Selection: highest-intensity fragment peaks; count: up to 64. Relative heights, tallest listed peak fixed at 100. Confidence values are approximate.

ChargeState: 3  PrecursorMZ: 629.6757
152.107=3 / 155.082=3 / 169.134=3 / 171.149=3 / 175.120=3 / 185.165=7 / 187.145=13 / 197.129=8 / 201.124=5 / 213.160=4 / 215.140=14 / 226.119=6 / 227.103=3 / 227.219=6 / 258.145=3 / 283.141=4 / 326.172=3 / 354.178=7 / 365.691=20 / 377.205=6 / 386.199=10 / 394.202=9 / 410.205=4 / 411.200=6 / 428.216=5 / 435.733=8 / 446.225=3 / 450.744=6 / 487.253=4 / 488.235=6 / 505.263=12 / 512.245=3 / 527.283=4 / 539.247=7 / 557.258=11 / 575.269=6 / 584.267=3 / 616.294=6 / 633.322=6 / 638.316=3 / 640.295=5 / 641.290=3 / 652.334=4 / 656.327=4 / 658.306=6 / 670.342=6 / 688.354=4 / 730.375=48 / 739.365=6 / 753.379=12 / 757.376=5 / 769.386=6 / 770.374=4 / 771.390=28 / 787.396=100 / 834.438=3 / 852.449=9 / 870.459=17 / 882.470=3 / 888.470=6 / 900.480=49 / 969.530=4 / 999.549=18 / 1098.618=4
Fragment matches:
y3+ 377.21
y4+ 505.26
y5+ 633.32
y6+ 730.38
y6++ 365.69
y7+ 787.40
y7++ 394.20
y8+ 900.48
y8++ 450.74
y9+ 999.55
y10+ 1098.62
b2+ 215.14
b5+ 488.24
b6+ 575.27
b7+ 688.35
b9+ 888.47
y2-H2O+ 258.15
y4-H2O+ 487.25
y5-NH3+ 616.29
y7-H2O+ 769.39
y7-NH3+ 770.37
y8-H2O+ 882.47
b2-H2O+ 197.13
b3-H2O+ 326.17
b6-H2O+ 557.26
b7-H2O+ 670.34
b8-H2O+ 771.39
b9-H2O+ 870.46
b10-H2O+ 969.53
a2+ 187.15
GP internal 155.08
VL-CO internal 185.17
SL internal 201.12
VL internal 213.16
PQ internal 226.12
GPQ internal 283.14
PQQ internal 354.18
GPQQ internal 411.20
PQQTE internal 584.27
Proposed sequence: LTESGSLTVVLGPQQTEK
Confidence: very high
Mods: none
Chemical formula: C81H139N21O30
Theoretical neutral mass: 1885.9997 Da
Precursor mass error: +3.0 ppm
Cleavages seen: 12 of 17
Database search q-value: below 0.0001
Measured neutral mass: 1886.005 Da
Order not fixed by the main ion series: L1-T2, E3-G5, T16-K18

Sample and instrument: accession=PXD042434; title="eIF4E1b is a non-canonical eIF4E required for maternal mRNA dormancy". The biological source of the sample is Danio rerio. Digestion of the proteins employed trypsin. Fragmentation by HCD.